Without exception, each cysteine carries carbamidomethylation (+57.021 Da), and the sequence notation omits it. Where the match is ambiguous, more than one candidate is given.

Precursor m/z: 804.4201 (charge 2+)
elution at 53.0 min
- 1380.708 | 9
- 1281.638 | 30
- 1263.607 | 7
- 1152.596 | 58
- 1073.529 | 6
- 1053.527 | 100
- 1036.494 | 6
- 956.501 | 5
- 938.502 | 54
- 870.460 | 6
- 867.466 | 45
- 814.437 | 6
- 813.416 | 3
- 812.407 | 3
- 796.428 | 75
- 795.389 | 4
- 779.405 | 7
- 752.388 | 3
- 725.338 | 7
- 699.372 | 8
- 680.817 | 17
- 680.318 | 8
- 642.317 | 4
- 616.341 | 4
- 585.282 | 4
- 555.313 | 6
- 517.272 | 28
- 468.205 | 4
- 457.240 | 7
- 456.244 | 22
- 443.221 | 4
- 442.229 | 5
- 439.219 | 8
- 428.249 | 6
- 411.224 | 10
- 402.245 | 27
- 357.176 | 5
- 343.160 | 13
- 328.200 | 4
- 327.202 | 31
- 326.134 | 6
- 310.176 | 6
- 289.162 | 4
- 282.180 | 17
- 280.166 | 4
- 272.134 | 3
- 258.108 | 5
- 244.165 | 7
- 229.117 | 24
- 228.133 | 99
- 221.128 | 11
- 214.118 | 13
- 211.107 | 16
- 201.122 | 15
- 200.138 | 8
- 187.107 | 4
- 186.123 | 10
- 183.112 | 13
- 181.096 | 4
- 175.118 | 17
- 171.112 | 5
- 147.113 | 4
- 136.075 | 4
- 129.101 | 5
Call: LNVEVDAAPT[Dehydrated]VDLNR
Reliability: strong, 90%
Modified residues: dehydration on T10 | Elemental formula: C69H114N20O24 | Calculated monoisotopic mass: 1606.8315 Da | Precursor error: -3.6 ppm | Intensity explained: 84% | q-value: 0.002 | Stretches of unproven order: L1-N2
Explained peaks:
- 1380.708 | 9 y13
- 1281.638 | 30 y12
- 1263.607 | 7 unknown
- 1152.596 | 58 y11
- 1073.529 | 6 unknown
- 1053.527 | 100 y10
- 1036.494 | 6 y10-NH3
- 956.501 | 5 unknown
- 938.502 | 54 y9
- 870.460 | 6 unknown
- 867.466 | 45 y8
- 814.437 | 6 unknown
- 813.416 | 3 b8 M+1
- 812.407 | 3 b8
- 796.428 | 75 y7
- 795.389 | 4 b8-NH3
- 779.405 | 7 y7-NH3
- 752.388 | 3 unknown
- 725.338 | 7 unknown
- 699.372 | 8 y6
- 680.817 | 17 unknown
- 680.318 | 8 unknown
- 642.317 | 4 unknown
- 616.341 | 4 y5
- 585.282 | 4 unknown
- 555.313 | 6 b5
- 517.272 | 28 y4
- 468.205 | 4 unknown
- 457.240 | 7 unknown
- 456.244 | 22 b4
- 443.221 | 4 unknown
- 442.229 | 5 int. NVEV
- 439.219 | 8 b4-NH3
- 428.249 | 6 a4
- 411.224 | 10 int. T[Dehydrated]VDL
- 402.245 | 27 y3
- 357.176 | 5 int. VDAA
- 343.160 | 13 int. NVE
- 328.200 | 4 unknown
- 327.202 | 31 b3
- 326.134 | 6 unknown
- 310.176 | 6 b3-NH3
- 289.162 | 4 y2
- 282.180 | 17 unknown
- 280.166 | 4 int. PT[Dehydrated]V
- 272.134 | 3 y2-NH3
- 258.108 | 5 int. DAA
- 244.165 | 7 unknown
- 229.117 | 24 int. VE
- 228.133 | 99 b2
- 221.128 | 11 unknown
- 214.118 | 13 int. NV
- 211.107 | 16 b2-NH3
- 201.122 | 15 int. VE-CO
- 200.138 | 8 a2
- 187.107 | 4 unknown
- 186.123 | 10 int. NV-CO
- 183.112 | 13 int. T[Dehydrated]V
- 181.096 | 4 int. PT[Dehydrated]
- 175.118 | 17 y1
- 171.112 | 5 unknown
- 147.113 | 4 unknown
- 136.075 | 4 unknown
- 129.101 | 5 unknown

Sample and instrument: The protease used was trypsin. Note that the instrument was Orbitrap Fusion Lumos.